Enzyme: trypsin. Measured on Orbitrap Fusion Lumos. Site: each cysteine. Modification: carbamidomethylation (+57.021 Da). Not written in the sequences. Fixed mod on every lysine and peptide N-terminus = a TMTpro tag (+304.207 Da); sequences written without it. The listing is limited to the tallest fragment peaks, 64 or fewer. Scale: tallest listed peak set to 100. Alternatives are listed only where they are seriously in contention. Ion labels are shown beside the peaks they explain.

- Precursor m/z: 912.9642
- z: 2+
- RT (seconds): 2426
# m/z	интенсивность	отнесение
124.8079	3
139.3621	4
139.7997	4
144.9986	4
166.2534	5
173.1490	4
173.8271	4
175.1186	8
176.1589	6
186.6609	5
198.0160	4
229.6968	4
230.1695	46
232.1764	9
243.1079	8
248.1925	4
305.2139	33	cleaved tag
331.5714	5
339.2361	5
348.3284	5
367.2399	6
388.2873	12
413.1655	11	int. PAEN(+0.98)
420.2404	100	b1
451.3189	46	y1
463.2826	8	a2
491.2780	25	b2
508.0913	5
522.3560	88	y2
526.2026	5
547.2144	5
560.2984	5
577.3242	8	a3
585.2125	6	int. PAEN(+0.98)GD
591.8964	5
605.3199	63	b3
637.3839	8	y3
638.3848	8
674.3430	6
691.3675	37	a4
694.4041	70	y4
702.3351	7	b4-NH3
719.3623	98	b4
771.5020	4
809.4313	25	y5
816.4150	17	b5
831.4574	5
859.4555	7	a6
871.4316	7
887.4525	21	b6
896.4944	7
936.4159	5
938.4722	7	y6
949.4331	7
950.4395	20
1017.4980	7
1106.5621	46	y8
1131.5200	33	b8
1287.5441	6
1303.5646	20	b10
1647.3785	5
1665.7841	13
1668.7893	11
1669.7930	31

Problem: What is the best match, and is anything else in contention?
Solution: DANNPAEN(+0.98)GDAK (99%)